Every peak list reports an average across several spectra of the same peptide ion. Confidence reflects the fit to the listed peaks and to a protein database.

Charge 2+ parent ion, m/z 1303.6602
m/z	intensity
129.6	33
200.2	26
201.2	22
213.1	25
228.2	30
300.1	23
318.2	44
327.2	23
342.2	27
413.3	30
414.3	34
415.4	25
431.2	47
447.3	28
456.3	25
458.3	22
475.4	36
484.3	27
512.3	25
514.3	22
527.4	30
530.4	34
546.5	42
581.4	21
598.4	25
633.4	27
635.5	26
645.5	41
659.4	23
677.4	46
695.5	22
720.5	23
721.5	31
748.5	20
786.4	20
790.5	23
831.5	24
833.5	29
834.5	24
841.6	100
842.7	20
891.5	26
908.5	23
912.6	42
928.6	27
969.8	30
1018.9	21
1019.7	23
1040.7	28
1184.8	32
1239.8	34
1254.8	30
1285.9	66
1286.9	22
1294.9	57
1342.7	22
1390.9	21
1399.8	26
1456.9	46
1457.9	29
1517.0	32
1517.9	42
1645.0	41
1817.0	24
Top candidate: DSDLVFITAGMGGGTGSGAAPVVAQISK
Probability correct: 99%
Molecular formula: C112H184N30O39S
Monoisotopic mass: 2605.3058 Da
Bond coverage: 19 of 27
Residues the ladder does not order: D1-D3, G16-S17, G18-A19, P21-V22, Q25-K28
Peak annotations: 475.4 y4; 546.5 y5; 645.5 y6; 841.6 y8; 912.6 y9; 1040.7 y11; 1184.8 y13; 1285.9 y14; 1342.7 y15; 1399.8 y16; 1456.9 y17; 1645.0 y19; 1817.0 y21; 318.2 b3; 431.2 b4; 530.4 b5; 677.4 b6; 790.5 b7; 891.5 b8; 1019.7 b10; 458.3 y4-17; 300.1 b3-18; 413.3 b4-18; 512.3 b5-18; 659.4 b6-18; 1294.9 prec-18^2; 842.7 y8+i; 1286.9 y14+i; 1457.9 y17+i

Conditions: Species sampled: Zea mays. Fragmentation method: HCD. Fragments were measured at unit resolution, so match them within 0.5 m/z.